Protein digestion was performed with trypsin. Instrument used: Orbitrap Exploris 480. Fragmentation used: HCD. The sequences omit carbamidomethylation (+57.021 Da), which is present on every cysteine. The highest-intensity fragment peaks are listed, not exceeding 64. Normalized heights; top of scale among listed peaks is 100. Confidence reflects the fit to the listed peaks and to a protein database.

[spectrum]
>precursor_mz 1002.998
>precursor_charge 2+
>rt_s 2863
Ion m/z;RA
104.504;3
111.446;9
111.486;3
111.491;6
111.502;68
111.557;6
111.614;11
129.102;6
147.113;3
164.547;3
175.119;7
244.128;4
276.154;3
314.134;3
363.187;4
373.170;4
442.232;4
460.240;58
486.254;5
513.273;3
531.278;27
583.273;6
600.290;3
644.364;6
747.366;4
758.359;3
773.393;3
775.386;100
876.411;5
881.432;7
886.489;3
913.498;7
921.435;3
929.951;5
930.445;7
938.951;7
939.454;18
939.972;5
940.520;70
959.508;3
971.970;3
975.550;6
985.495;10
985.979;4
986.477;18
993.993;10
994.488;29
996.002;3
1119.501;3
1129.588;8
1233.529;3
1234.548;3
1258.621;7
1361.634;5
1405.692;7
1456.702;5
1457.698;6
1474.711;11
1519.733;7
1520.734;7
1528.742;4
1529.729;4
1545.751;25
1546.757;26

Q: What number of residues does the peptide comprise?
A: It has 17 residues.

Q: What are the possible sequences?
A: KDELNFENENKIAPSEK (almost certain)

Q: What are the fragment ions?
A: 129.102 (y1-H2O+), 147.113 (y1+), 244.128 (b2+), 276.154 (y2+), 314.134 (int(PSE)), 363.187 (y3+), 373.170 (b3+), 442.232 (y4-H2O+), 460.240 (y4+), 486.254 (b4+), 513.273 (y5-H2O+), 531.278 (y5+), 583.273 (b5-NH3+), 600.290 (b5+), 644.364 (y6+), 747.366 (b6+), 773.393 (b13++), 876.411 (b7+), 881.432 (y15++), 886.489 (y8+), 921.435 (b16-NH3++), 929.951 (b16++), 930.445 (y16-NH3++), 938.951 (y16++), 993.993 (p-H2O++), 994.488 (p-NH3++), 1119.501 (b9+), 1129.588 (y10+), 1233.529 (b10+), 1258.621 (y11+), 1361.634 (b11+), 1405.692 (y12+), 1456.702 (b12-H2O+), 1457.698 (b12-NH3+), 1474.711 (b12+), 1519.733 (y13+), 1520.734 (y13+ iso1), 1528.742 (b13-NH3+), 1545.751 (b13+), 1546.757 (b13+ iso1)

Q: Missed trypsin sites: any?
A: 2 left uncut: after K1 and K11.

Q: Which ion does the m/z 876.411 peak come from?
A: The peak at m/z 876.411 belongs to b7+, i.e. the first 7 residues (KDELNFE), charge 1+.